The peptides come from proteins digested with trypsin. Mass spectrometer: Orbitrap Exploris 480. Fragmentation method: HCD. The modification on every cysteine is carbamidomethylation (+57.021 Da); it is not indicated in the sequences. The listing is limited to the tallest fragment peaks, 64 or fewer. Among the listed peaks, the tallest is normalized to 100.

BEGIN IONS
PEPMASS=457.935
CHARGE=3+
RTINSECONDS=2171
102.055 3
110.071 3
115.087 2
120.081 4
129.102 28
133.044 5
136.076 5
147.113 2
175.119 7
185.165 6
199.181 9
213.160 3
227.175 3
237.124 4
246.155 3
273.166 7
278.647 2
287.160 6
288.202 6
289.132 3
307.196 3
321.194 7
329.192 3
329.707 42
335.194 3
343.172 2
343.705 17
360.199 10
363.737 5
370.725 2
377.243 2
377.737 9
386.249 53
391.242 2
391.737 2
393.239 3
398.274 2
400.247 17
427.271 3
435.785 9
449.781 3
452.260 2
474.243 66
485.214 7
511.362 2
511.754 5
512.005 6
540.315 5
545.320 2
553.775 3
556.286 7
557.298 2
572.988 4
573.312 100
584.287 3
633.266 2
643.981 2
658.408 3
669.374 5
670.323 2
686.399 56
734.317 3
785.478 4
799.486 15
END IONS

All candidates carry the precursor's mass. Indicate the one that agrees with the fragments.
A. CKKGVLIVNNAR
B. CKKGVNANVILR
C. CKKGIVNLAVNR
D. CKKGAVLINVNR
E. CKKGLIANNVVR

A = CKKGVLIVNNAR.

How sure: 0.98
Annotated peaks: a1+ = 133.044 | y1+ = 175.119 | internal VL-CO = 185.165 | internal LI-CO = 199.181 | internal VL = 213.160 | internal LI = 227.175 | y2+ = 246.155 | b5-NH3++ = 278.647 | b5++ = 287.160 | b2+ = 289.132 | b6-NH3++ = 335.194 | y3-NH3+ = 343.172 | b6++ = 343.705 | y3+ = 360.199 | b7-H2O++ = 391.242 | b7-NH3++ = 391.737 | internal KGVL = 398.274 | b7++ = 400.247 | b8++ = 449.781 | parent-NH3+++ = 452.260 | b4+ = 474.243 | a5+ = 545.320 | b5-NH3+ = 556.286 | b5+ = 573.312 | a6+ = 658.408 | b6-NH3+ = 669.374 | b6+ = 686.399 | b7+ = 799.486